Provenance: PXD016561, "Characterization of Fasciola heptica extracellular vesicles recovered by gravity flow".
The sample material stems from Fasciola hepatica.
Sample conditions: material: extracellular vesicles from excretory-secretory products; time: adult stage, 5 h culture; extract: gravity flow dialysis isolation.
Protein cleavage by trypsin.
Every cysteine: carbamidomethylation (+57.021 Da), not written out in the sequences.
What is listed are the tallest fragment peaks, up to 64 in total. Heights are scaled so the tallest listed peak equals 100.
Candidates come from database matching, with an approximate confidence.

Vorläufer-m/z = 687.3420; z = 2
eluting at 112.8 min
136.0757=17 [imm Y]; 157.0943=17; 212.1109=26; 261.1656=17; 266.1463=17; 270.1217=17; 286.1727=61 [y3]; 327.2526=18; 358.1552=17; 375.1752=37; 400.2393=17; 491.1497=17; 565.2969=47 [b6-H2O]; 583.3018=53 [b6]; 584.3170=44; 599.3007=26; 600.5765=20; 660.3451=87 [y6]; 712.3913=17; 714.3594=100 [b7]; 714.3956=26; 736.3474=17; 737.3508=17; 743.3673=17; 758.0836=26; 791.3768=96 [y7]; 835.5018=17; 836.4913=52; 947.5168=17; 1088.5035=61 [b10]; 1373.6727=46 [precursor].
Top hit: ALDPSVMPNYPGI [90%]
Formula: C62H96N14O19S
Calculated mass: 1372.6697 Da
Precursor mass error: -0.2 ppm
Taxon: Fasciola hepatica
Measured neutral mass: 1372.669 Da